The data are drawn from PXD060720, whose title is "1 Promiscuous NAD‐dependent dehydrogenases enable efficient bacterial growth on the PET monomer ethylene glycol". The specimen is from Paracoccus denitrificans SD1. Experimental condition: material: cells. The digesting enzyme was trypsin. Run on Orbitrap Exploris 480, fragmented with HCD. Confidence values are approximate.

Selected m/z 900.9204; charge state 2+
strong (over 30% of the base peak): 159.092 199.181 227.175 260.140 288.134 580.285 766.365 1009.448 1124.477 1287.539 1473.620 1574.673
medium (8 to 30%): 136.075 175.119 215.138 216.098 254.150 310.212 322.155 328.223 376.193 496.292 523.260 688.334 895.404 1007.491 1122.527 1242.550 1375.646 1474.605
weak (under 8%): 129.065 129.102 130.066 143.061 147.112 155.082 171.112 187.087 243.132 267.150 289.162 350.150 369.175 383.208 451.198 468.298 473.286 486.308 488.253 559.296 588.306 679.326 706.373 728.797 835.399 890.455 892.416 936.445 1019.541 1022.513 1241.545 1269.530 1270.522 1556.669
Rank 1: ILTWYDNEWGFSNR, near certain
Mods: none
Chemical formula: C84H113N21O24
Error: -0.3 ppm
Bonds covered: 12 of 13
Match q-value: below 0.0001
Protein's organism: Paracoccus denitrificans
Precursor neutral mass: 1799.826 Da
Residues whose order the peaks leave open: none
Ions assigned: 136.075 [imm. Y] | 159.092 [imm. W] | 175.119 [y1+] | 199.181 [a2+] | 215.138 [int(LT)] | 227.175 [b2+] | 260.140 [int(TW-CO)] | 288.134 [int(TW)] | 289.162 [y2+] | 310.212 [b3-H2O+] | 322.155 [int(WY-CO)] | 328.223 [b3+] | 350.150 [int(WY)] | 376.193 [y3+] | 451.198 [int(TWY)] | 496.292 [b4-H2O+] | 523.260 [y4+] | 580.285 [y5+] | 728.797 [y11-NH3++] | 766.365 [y6+] | 895.404 [y7+] | 1009.448 [y8+] | 1124.477 [y9+] | 1269.530 [y10-H2O+] | 1270.522 [y10-NH3+] | 1287.539 [y10+] | 1473.620 [y11+] | 1556.669 [y12-H2O+] | 1574.673 [y12+]